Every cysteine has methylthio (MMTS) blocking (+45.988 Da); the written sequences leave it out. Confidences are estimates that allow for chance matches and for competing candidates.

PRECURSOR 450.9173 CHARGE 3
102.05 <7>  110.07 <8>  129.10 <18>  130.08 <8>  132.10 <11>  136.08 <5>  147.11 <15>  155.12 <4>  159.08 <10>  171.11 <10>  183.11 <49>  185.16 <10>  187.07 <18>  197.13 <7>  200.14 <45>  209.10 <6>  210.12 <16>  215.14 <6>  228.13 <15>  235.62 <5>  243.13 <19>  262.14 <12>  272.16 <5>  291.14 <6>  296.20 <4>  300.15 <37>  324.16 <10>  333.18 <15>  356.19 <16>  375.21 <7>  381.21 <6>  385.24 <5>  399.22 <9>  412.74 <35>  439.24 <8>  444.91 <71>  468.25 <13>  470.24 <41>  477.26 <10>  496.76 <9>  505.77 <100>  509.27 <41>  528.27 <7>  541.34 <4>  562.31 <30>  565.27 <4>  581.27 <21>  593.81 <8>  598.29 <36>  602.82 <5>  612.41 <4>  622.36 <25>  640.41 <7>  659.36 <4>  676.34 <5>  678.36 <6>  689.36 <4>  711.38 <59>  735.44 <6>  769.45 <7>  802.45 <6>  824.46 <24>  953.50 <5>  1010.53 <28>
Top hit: QVIGEILQHADK 99%
Mods: none
Formula: C59H99N17O19
Bond coverage: 10 of 11
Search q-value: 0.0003
From protein: Fatty-acid and retinol-binding protein 1 (HPBE_LOCUS12591, A0A3P8D9C1)
Position in protein: 51-62
Taxon: Heligmosomoides polygyrus
Order taken from the database: Q1-V2
Peaks accounted for:
* 505.77 = y(9)++
* 444.91 = prec-H2O+++
* 711.38 = y(6)
* 200.14 = a(2)
* 470.24 = y(4)
* 509.27 = b(5)-H2O
* 300.15 = IGE internal
* 598.29 = y(5)
* 412.74 = y(7)++
* 562.31 = y(10)++
* 1010.53 = y(9)
* 622.36 = b(6)-H2O
* 824.46 = y(7)
* 581.27 = y(5)-NH3
* 243.13 = EI internal
* 187.07 = GE internal
* 356.19 = y(6)++
* 210.12 = b(2)-H2O
* 333.18 = y(3)
* 147.11 = y(1)
* 228.13 = b(2)
* 468.25 = y(8)-H2O++
* 262.14 = y(2)
* 159.08 = GE-CO internal
* 171.11 = IG internal
* 477.26 = y(8)++
* 399.22 = VIGE internal
* 496.76 = y(9)-H2O++
* 110.07 = H immonium
* 593.81 = b(11)-H2O++
* 375.21 = y(10)+++
* 381.21 = b(4)-NH3
* 209.10 = HA internal
* 735.44 = b(7)-H2O
* 291.14 = y(5)-NH3++
* 235.62 = y(4)++
* 602.82 = b(11)++
* 953.50 = y(8)

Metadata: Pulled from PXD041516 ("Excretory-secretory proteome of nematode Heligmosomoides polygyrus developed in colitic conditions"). The sample originates from Heligmosomoides polygyrus bakeri. Sample conditions: material: excretory-secretory products; time: L4 stage (6 days post infection). The peptides result from digestion with trypsin. The instrument used was LTQ Orbitrap Elite.